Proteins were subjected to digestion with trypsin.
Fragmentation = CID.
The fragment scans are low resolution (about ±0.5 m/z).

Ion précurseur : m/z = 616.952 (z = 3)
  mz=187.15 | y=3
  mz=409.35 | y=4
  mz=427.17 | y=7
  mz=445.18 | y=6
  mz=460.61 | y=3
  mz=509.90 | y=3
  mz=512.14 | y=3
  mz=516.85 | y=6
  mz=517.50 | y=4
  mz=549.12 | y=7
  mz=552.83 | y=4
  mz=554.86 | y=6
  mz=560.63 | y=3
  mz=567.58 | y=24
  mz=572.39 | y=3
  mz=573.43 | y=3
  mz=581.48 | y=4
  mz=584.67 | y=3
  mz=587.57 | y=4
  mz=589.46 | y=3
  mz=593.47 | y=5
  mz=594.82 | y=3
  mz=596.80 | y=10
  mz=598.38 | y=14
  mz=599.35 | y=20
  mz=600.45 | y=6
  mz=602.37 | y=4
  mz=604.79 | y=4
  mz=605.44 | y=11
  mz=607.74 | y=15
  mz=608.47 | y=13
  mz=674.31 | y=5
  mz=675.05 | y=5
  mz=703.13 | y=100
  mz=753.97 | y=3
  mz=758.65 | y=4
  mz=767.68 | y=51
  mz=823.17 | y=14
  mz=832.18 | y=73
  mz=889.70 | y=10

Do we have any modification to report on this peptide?
No, nothing to report.

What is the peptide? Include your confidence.
ADEEGDVTLEDDIGKSR - secure

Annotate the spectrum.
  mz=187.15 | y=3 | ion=b2
  mz=409.35 | y=4 | ion=b8²⁺
  mz=427.17 | y=7 | ion=b4-H2O
  mz=445.18 | y=6 | ion=b4
  mz=460.61 | y=3 | ion=unknown
  mz=509.90 | y=3 | ion=unknown
  mz=512.14 | y=3 | ion=unknown
  mz=516.85 | y=6 | ion=y9²⁺
  mz=517.50 | y=4 | ion=unknown
  mz=549.12 | y=7 | ion=unknown
  mz=552.83 | y=4 | ion=unknown
  mz=554.86 | y=6 | ion=unknown
  mz=560.63 | y=3 | ion=unknown
  mz=567.58 | y=24 | ion=y10²⁺
  mz=572.39 | y=3 | ion=unknown
  mz=573.43 | y=3 | ion=unknown
  mz=581.48 | y=4 | ion=unknown
  mz=584.67 | y=3 | ion=unknown
  mz=587.57 | y=4 | ion=unknown
  mz=589.46 | y=3 | ion=unknown
  mz=593.47 | y=5 | ion=unknown
  mz=594.82 | y=3 | ion=unknown
  mz=596.80 | y=10 | ion=unknown
  mz=598.38 | y=14 | ion=unknown
  mz=599.35 | y=20 | ion=b6-H2O
  mz=600.45 | y=6 | ion=b6-H2O 13C
  mz=602.37 | y=4 | ion=unknown
  mz=604.79 | y=4 | ion=unknown
  mz=605.44 | y=11 | ion=unknown
  mz=607.74 | y=15 | ion=y11-H2O²⁺
  mz=608.47 | y=13 | ion=unknown
  mz=674.31 | y=5 | ion=y12²⁺
  mz=675.05 | y=5 | ion=unknown
  mz=703.13 | y=100 | ion=y13²⁺
  mz=753.97 | y=3 | ion=unknown
  mz=758.65 | y=4 | ion=unknown
  mz=767.68 | y=51 | ion=y14²⁺
  mz=823.17 | y=14 | ion=y15-H2O²⁺
  mz=832.18 | y=73 | ion=y15²⁺
  mz=889.70 | y=10 | ion=y16²⁺

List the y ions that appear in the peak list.
y9, y10, y12, y13, y14, y15 and y16.

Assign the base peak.
What appears at m/z 703.13 is y13²⁺, namely the last 13 residues (GDVTLEDDIGKSR), charge 2+.

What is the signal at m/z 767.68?
m/z 767.68 is identified as y14²⁺, representing the last 14 residues (EGDVTLEDDIGKSR), charge 2+.

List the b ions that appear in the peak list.
b2, b4 and b8.